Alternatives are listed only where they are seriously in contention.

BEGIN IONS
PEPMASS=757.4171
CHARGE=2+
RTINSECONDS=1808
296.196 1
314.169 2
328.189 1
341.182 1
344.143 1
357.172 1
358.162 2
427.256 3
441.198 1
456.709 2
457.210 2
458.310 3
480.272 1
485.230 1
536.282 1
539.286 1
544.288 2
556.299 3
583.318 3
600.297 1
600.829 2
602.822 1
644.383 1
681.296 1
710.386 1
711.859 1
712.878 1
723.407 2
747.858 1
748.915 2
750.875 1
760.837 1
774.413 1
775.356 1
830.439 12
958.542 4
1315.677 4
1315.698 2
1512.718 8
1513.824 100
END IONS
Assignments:
* 458.310 = y4
* 644.383 = y6 +AD
* 830.439 = y8 +GE
* 958.542 = y9 +K
* 544.288 = y10++ +E
* 600.829 = y11++ +L
* 1315.677 = y12 +D
* 314.169 = b3 +VVD
* 427.256 = b4 +L
* 556.299 = b5 +E
* 723.407 = b7-H2O
* 748.915 = precursor-NH3++
* 1513.824 = precursor
* 328.189 = internal VDL
* 358.162 = internal DLE
Sequence: VVDLEKGEADVAIR
Assignment confidence: very high, 99%
Modified residues: none
Elemental formula: C65H112N18O23
Calculated monoisotopic mass: 1512.8148 Da
Error: +3.2 ppm
Intensity explained: 78%
Organism: Caulobacter vibrioides
Observed mass: 1512.820 Da

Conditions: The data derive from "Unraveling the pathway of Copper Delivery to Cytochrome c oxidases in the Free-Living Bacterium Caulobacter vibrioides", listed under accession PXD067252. The sample derives from Caulobacter vibrioides NA1000. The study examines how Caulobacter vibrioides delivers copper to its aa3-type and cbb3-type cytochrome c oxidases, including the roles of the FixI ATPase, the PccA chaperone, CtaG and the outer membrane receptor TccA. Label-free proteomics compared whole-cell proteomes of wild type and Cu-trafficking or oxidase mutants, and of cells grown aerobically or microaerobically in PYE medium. Experimental condition: strain: NA1000; material: whole cells. Digestion protease: trypsin. Spectrometer: timsTOF Pro.